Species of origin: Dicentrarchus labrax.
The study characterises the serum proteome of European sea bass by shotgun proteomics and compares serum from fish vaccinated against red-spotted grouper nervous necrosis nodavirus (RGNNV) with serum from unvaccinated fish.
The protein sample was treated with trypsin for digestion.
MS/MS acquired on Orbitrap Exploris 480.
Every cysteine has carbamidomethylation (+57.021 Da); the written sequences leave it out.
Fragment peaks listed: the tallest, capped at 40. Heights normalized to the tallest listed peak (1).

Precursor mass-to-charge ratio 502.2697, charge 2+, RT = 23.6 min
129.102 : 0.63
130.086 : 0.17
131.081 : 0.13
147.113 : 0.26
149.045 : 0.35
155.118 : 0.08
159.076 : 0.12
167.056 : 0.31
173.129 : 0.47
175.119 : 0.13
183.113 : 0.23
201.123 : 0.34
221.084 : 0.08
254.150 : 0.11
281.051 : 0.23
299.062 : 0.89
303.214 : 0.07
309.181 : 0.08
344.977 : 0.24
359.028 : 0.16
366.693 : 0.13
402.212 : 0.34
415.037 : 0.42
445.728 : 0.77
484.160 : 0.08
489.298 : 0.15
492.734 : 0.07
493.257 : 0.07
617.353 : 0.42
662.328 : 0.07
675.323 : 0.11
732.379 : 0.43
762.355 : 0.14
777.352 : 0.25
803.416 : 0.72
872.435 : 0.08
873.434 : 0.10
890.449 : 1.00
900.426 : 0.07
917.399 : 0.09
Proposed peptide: LSADQWRK, probability 0.90; else ISADQWRK, probability 0.05
PTMs: none; Formula: C44H70N14O13; Calculated mass: 1002.5247 Da; Precursor error: +0.2 ppm; Intensity explained: 63%; Backbone bonds with an ion: 7 of 7; Measured neutral mass: 1002.525 Da; Order not shown by the fragments: none
Peak labels (top candidate): y1 = 147.113, y2 = 303.214, y3 = 489.298, y4 = 617.353, y4^2 = 309.181, y5 = 732.379, y5^2 = 366.693, y6 = 803.416, y6^2 = 402.212, y7 = 890.449, y7^2 = 445.728, b2 = 201.123, y1-H2O = 129.102, y1-NH3 = 130.086, y7-H2O = 872.435, b2-H2O = 183.113, b3-H2O = 254.150, a2 = 173.129, int. SA-CO = 131.081, int. SA = 159.076